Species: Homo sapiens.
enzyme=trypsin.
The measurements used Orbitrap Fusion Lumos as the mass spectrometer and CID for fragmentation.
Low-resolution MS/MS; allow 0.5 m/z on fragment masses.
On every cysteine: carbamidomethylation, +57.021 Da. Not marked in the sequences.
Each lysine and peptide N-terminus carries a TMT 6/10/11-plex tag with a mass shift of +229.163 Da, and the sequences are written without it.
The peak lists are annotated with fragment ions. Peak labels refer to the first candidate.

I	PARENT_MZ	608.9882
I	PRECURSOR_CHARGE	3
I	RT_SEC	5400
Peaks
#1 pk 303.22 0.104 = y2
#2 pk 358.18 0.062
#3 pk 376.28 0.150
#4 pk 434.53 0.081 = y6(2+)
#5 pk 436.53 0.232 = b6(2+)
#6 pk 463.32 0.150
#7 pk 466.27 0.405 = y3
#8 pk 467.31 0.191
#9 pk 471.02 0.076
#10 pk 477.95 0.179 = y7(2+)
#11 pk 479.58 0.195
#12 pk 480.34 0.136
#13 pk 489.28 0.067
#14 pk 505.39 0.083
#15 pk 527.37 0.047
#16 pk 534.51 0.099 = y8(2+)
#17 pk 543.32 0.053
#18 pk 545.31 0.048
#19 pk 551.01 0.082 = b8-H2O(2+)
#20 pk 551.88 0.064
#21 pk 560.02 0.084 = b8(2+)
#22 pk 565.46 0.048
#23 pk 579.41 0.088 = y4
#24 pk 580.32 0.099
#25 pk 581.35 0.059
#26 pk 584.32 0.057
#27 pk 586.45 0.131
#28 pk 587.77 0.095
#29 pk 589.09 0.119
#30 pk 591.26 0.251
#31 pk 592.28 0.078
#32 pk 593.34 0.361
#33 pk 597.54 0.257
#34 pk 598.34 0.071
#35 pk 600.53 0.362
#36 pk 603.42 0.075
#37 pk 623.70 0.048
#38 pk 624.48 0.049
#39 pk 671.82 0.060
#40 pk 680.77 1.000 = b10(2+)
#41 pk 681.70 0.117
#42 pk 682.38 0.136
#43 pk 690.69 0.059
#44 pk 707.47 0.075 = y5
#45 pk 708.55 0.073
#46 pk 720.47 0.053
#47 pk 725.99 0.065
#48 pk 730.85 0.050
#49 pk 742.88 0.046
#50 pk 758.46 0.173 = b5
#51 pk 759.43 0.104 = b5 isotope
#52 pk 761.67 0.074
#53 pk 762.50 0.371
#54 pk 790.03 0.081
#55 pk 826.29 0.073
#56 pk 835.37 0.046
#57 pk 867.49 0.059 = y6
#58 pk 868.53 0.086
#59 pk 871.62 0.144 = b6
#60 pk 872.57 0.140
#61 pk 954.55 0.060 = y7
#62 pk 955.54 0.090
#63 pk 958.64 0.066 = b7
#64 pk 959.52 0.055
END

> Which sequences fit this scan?
VVNSELSCQLYQR, probability 99%

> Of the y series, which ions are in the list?
y2, y3, y4, y5, y6, y7 and y8.